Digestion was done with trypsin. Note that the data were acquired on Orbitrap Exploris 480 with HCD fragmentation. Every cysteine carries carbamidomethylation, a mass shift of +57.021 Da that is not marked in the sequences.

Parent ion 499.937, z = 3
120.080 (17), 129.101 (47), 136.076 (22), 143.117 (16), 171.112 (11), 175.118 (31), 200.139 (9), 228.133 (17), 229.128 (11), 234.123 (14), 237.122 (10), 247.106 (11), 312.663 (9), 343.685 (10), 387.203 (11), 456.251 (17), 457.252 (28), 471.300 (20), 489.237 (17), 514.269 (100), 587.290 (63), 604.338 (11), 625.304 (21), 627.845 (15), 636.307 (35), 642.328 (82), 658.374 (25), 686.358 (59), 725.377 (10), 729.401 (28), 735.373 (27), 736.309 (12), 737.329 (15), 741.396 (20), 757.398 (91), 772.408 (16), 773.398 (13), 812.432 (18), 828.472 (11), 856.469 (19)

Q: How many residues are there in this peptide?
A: Its length is 14 residues.

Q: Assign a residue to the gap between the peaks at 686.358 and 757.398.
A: The peaks are 71.040 apart, matching alanine (A) with residue mass 71.037.

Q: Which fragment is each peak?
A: internal VA-CO (143.117); internal VA (171.112); y1 (175.118); internal VQ-CO (200.139); internal VQ (228.133); y4²⁺ (229.128); b6²⁺ (343.685); b4 (456.251); y4 (457.252); y5 (514.269); b5 (587.290); y6-NH3 (625.304); y6 (642.328); b6 (686.358); a7 (729.401); y7 (741.396); b7 (757.398); y8 (812.432); a8 (828.472); b8 (856.469)

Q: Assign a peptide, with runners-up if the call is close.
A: RDLAMVAVQGPNAR (near certain, 99%)

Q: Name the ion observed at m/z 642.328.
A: The annotation at m/z 642.328 is y6, which stands for the last 6 residues (QGPNAR), charge 1+.